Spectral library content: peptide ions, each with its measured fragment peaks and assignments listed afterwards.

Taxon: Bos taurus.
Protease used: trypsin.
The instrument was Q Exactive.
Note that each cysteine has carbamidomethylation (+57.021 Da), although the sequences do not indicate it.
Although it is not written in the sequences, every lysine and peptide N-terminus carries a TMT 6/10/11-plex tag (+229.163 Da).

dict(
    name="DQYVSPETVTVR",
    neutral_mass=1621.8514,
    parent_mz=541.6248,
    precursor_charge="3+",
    msms=[
    (929.5126, 3),
    (928.5284, 6),
    (925.5156, 12),
    (924.5224, 5),
    (888.4786, 31, "y8"),
    (859.4743, 3),
    (858.4639, 2),
    (853.4682, 3),
    (822.4213, 15, "b5"),
    (804.4078, 7, "b5-H2O"),
    (801.4465, 49, "y7"),
    (794.4247, 5, "a5"),
    (784.4254, 3, "y7-NH3"),
    (783.4355, 4, "y7-H2O"),
    (757.4172, 2),
    (735.3865, 25, "b4"),
    (707.3904, 10, "a4"),
    (704.3936, 27, "y6"),
    (686.3799, 9, "y6-H2O"),
    (682.3470, 3),
    (667.4055, 5),
    (663.4042, 3),
    (662.3930, 3),
    (636.3187, 92, "b3"),
    (635.3145, 4),
    (608.3248, 35, "a3"),
    (602.3309, 2),
    (575.3506, 46, "y5"),
    (557.3414, 2, "y5-H2O"),
    (551.2360, 3),
    (537.2384, 3),
    (531.3248, 2),
    (530.3508, 6),
    (510.2524, 2),
    (509.3084, 17),
    (508.8090, 4),
    (504.3338, 4),
    (494.6936, 13),
    (484.3239, 2),
    (474.3068, 6, "y4"),
    (474.2486, 14),
    (473.2559, 100, "b2"),
    (472.2553, 3),
    (447.3135, 3),
    (445.2602, 16, "a2"),
    (433.2955, 2),
    (427.2180, 2, "int. PETV"),
    (416.2486, 4),
    (415.1806, 2, "int. SPET"),
    (411.7134, 6),
    (408.6711, 2),
    (401.2266, 21, "y7++"),
    (397.1706, 3),
    (392.2212, 6, "y7-H2O++"),
    (388.2534, 2),
    (376.2768, 16),
    (375.2361, 12, "y3"),
    (362.2250, 7),
    (358.2058, 5, "y3-NH3"),
    (345.1973, 23, "b1"),
    (343.2531, 3),
    (329.2389, 3),
    (328.1500, 8, "int. PET"),
    (314.1348, 4, "int. SPE"),
    (310.1399, 6, "int. PET-H2O"),
    (296.1528, 4),
    (287.1471, 4),
    (274.1865, 4, "y2"),
    (273.2126, 3),
    (265.6779, 3),
    (257.1609, 5, "y2-NH3"),
    (248.1809, 10),
    (247.1965, 2),
    (230.1702, 45, "whole tag"),
    (227.1025, 23, "int. PE"),
    (223.1338, 3),
    (213.0869, 3),
    (201.1230, 9, "int. TV"),
    (199.1076, 22, "int. PE-CO"),
    (188.1602, 5),
    (187.1075, 6, "int. VS"),
    (186.1525, 2),
    (185.0917, 10, "int. SP"),
    (183.1129, 3, "int. TV-H2O"),
    (176.1595, 4),
    (175.1188, 32, "y1"),
    (173.1494, 3),
    (173.1285, 9, "int. TV-CO"),
    (158.0923, 6, "y1-NH3"),
    (157.0971, 11, "int. SP-CO"),
    (136.0756, 90, "Y immonium"),
    (133.0428, 4),
    (120.0806, 6),
    (119.0490, 3),
    (116.0706, 4),
    (115.0866, 3),
    (112.0870, 6, "R-NH3 immonium"),
    (110.0711, 17),
    (102.0546, 7, "E immonium"),
    (101.0708, 2, "Q immonium")
]
)
Confidence: 0.99

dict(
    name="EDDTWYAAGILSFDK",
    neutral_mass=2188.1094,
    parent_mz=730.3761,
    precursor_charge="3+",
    msms=[
    (1238.5510, 15, "b9"),
    (1190.5477, 2),
    (1181.5223, 4, "b8"),
    (1110.4913, 7, "b7"),
    (1077.4598, 3),
    (1057.5958, 2),
    (1056.5844, 2),
    (1039.4496, 11, "b6"),
    (1011.4576, 2, "a6"),
    (1008.5918, 4, "y7"),
    (968.5233, 7),
    (967.5192, 3),
    (910.3944, 3),
    (909.5146, 3),
    (888.4473, 2),
    (887.4751, 3),
    (884.4238, 2),
    (876.3929, 34, "b5"),
    (858.3768, 4, "b5-H2O"),
    (854.4392, 2),
    (851.3634, 5),
    (848.3999, 5, "a5"),
    (838.4880, 15, "y5"),
    (832.3714, 2),
    (820.4702, 2, "y5-H2O"),
    (818.4395, 2),
    (780.3299, 3),
    (759.3340, 2),
    (747.8910, 4),
    (747.3833, 2),
    (725.4029, 32, "y4"),
    (724.4191, 6),
    (723.4181, 3),
    (722.4041, 2),
    (707.3864, 2, "y4-H2O"),
    (690.3138, 16, "b4"),
    (676.4202, 5),
    (672.3005, 3, "b4-H2O"),
    (662.3193, 2, "a4"),
    (658.4070, 2),
    (638.3701, 16, "y3"),
    (619.7759, 3),
    (617.2696, 2),
    (610.3406, 2),
    (609.3322, 2),
    (591.3655, 3),
    (591.2676, 3),
    (589.2657, 10, "b3"),
    (561.3577, 6),
    (555.7509, 9),
    (552.7932, 6),
    (544.3386, 3),
    (543.3365, 2),
    (520.2309, 10),
    (506.3184, 3),
    (491.3036, 17, "y2"),
    (490.3178, 9),
    (474.2403, 3, "b2"),
    (473.3322, 11),
    (470.2034, 2),
    (438.6994, 5),
    (429.6922, 2),
    (376.2755, 35, "y1"),
    (375.2745, 2),
    (359.2087, 2, "b1"),
    (343.2543, 2),
    (283.1408, 2),
    (248.1804, 6),
    (242.1491, 2, "int. AGI"),
    (235.1073, 6, "int. YA"),
    (232.1402, 2),
    (230.1700, 35, "whole tag"),
    (227.1022, 4),
    (214.1552, 2),
    (207.1129, 7, "int. YA-CO"),
    (201.1233, 4, "int. LS"),
    (200.1022, 3, "int. AAG"),
    (199.1805, 3),
    (199.1079, 2),
    (188.1594, 2),
    (187.0860, 4),
    (176.1590, 2),
    (175.1563, 2),
    (175.1187, 4),
    (173.1277, 3, "int. LS-CO"),
    (171.1131, 2, "int. GI"),
    (169.1332, 2),
    (159.0915, 19, "W immonium"),
    (159.0786, 2),
    (143.1179, 5, "int. GI-CO"),
    (143.0813, 3, "int. AA"),
    (136.0756, 100, "Y immonium"),
    (133.0428, 2),
    (120.0807, 33, "F immonium"),
    (119.0489, 3),
    (115.0863, 3, "int. AA-CO"),
    (110.0711, 11),
    (104.0526, 2),
    (102.0549, 4, "E immonium"),
    (101.0704, 3)
]
)
Confidence: 0.99

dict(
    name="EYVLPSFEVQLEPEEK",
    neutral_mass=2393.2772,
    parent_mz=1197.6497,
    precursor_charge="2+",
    msms=[
    (2238.1694, 2),
    (2237.1277, 3),
    (2036.0143, 2),
    (1773.9406, 8, "y13"),
    (1665.8711, 2),
    (1664.8884, 7),
    (1660.8627, 32, "y12"),
    (1642.8356, 3, "y12-H2O"),
    (1563.8035, 3, "y11"),
    (1534.8214, 5, "b11"),
    (1421.7340, 4, "b10"),
    (1329.7126, 6, "y9"),
    (1323.0272, 2),
    (1293.6843, 6, "b9"),
    (1229.4075, 2),
    (1200.6694, 7, "y8"),
    (1194.6260, 8, "b8"),
    (1188.6376, 5, "precursor-H2O++"),
    (1122.7072, 2),
    (1101.6072, 10, "y7"),
    (1093.6078, 3),
    (1090.3651, 3),
    (1086.6416, 2),
    (1084.5820, 6, "y7-NH3"),
    (1083.7788, 2),
    (1083.5740, 4, "y7-H2O"),
    (1066.8804, 2),
    (1065.5828, 2, "b7"),
    (1051.6115, 2),
    (1020.1237, 3),
    (994.5505, 2),
    (975.2562, 2),
    (973.5372, 12, "y6"),
    (937.5077, 2),
    (930.4572, 4),
    (919.4955, 3),
    (918.5038, 6, "b6"),
    (911.9923, 2),
    (900.5006, 2, "b6-H2O"),
    (887.9542, 2),
    (887.4745, 2, "y13++"),
    (860.4575, 17, "y5"),
    (842.4510, 5, "y5-H2O"),
    (838.4526, 4),
    (831.4730, 3, "b5"),
    (801.4136, 3),
    (767.4142, 2),
    (739.4236, 2),
    (734.4276, 87, "b4"),
    (731.4122, 100, "y4"),
    (730.4152, 4),
    (713.4016, 3, "y4-H2O"),
    (706.4330, 8, "a4"),
    (690.4346, 2),
    (688.3265, 6, "int. PSFEVQ"),
    (621.3434, 92, "b3"),
    (620.3438, 6),
    (604.3569, 2),
    (593.3484, 21, "a3"),
    (577.2944, 3),
    (574.2910, 3),
    (560.2726, 6, "int. PSFEV"),
    (522.2753, 68, "b2"),
    (521.2783, 3),
    (505.3181, 16, "y2"),
    (494.2808, 15, "a2"),
    (473.3302, 4),
    (461.2025, 16, "int. PSFE"),
    (376.2751, 29, "y1"),
    (371.1936, 3, "int. QLE"),
    (366.1400, 2),
    (364.1503, 3, "int. SFE"),
    (359.2123, 44, "b1"),
    (332.1610, 3, "int. PSF"),
    (331.2190, 10, "a1"),
    (330.2712, 2),
    (277.1189, 2, "int. FE"),
    (263.1386, 3, "int. YV"),
    (248.1812, 9),
    (230.1698, 60, "whole tag"),
    (229.1678, 2),
    (227.1017, 2, "int. EP"),
    (204.0862, 8),
    (197.1279, 2),
    (197.0451, 2),
    (188.1588, 4),
    (186.1528, 3),
    (186.0758, 3),
    (185.0918, 4, "int. PS"),
    (176.1591, 3),
    (175.1558, 2),
    (175.1183, 2),
    (173.1489, 3),
    (168.0650, 5),
    (167.0816, 2, "int. PS-H2O"),
    (138.0546, 15),
    (136.0757, 5, "Y immonium"),
    (120.0807, 8, "F immonium"),
    (110.0710, 3),
    (102.0546, 2, "E immonium")
]
)
Confidence: 0.99